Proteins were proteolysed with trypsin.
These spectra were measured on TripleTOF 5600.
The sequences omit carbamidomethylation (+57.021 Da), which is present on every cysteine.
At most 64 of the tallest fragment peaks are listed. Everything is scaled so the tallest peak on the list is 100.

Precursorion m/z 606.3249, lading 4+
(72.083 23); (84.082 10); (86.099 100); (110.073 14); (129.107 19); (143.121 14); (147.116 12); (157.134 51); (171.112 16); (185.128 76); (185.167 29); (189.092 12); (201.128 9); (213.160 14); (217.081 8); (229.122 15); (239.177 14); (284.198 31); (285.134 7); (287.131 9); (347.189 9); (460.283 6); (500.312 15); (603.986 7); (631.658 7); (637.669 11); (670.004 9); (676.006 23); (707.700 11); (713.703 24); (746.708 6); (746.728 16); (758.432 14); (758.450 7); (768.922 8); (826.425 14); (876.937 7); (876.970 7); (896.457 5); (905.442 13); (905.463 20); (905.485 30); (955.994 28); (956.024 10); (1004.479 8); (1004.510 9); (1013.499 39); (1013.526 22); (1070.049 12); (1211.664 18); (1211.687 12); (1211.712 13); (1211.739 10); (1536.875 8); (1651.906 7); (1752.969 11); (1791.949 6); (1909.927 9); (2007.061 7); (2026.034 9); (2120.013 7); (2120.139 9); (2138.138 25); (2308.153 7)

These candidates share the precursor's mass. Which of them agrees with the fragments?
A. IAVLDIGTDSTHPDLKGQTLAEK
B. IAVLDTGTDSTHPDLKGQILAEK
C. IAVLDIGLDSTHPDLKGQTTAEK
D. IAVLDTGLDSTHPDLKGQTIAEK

The peptide is IAVLDTGTDSTHPDLKGQILAEK (B). Count of matched b and y ions: 12 for A, 20 for B, 11 for C and 15 for D.

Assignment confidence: confident, 99%
Annotated peaks:
* 72.08 = imm(V)
* 84.08 = imm(K-NH3)
* 86.10 = imm(L/I)
* 110.07 = imm(H)
* 157.13 = a2
* 171.11 = AV internal
* 185.13 = b2
* 213.16 = VL internal
* 217.08 = DT internal
* 284.20 = b3
* 347.19 = y3
* 460.28 = y4
* 500.31 = y9(2+)
* 603.99 = y17(3+)
* 637.67 = y18(3+)
* 676.01 = y19(3+)
* 713.70 = y20(3+)
* 746.73 = y21(3+)
* 758.43 = y7
* 768.92 = y14(2+)
* 826.43 = y15(2+)
* 876.97 = y16(2+)
* 896.46 = y17-H2O(2+)
* 905.46 = y17(2+)
* 955.99 = y18(2+)
* 1004.51 = y19-H2O(2+)
* 1013.50 = y19(2+)
* 1070.05 = y20(2+)
* 1211.69 = y11
* 1791.95 = y17-H2O
* 2026.03 = y19